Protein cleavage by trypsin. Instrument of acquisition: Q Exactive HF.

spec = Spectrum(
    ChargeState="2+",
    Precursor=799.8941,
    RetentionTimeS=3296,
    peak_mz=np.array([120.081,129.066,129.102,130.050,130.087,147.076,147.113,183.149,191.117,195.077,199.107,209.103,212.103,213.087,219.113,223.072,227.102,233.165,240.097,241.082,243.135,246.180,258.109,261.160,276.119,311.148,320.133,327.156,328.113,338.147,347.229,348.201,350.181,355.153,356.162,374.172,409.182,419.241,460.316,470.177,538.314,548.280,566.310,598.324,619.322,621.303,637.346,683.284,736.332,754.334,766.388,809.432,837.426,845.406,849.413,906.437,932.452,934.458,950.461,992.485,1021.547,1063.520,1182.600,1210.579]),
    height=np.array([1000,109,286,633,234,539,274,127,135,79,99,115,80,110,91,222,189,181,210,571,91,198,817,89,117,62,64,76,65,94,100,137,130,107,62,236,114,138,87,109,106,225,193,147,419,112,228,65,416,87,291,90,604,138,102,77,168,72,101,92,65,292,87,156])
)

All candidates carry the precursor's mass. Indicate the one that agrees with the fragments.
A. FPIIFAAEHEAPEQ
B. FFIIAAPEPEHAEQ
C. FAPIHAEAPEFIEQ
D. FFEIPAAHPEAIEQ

Best fit: C
Number of matched b and y ions: 3 for A, 2 for B, 9 for C and 3 for D.

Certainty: very strong
Fragment assignments: 120.081: imm(F), 129.066: y1-H2O, 130.050: y1-NH3, 147.076: y1, 191.117: a2, 199.107: internal-PE-CO, 209.103: internal-HA, 219.113: b2, 227.102: internal-PE, 233.165: internal-FI-CO, 243.135: internal-IE, 258.109: y2-H2O, 261.160: internal-FI, 276.119: y2, 320.133: internal-HAE-H2O, 338.147: internal-HAE, 348.201: internal-PIH, 356.162: internal-PEF-H2O, 374.172: internal-PEF, 409.182: internal-HAEA, 419.241: internal-APIH, 538.314: a5, 548.280: internal-PIHAE, 566.310: b5, 619.322: internal-PIHAEA, 637.346: b6, 766.388: b7, 809.432: a8, 837.426: b8, 1063.520: b10, 1182.600: a11, 1210.579: b11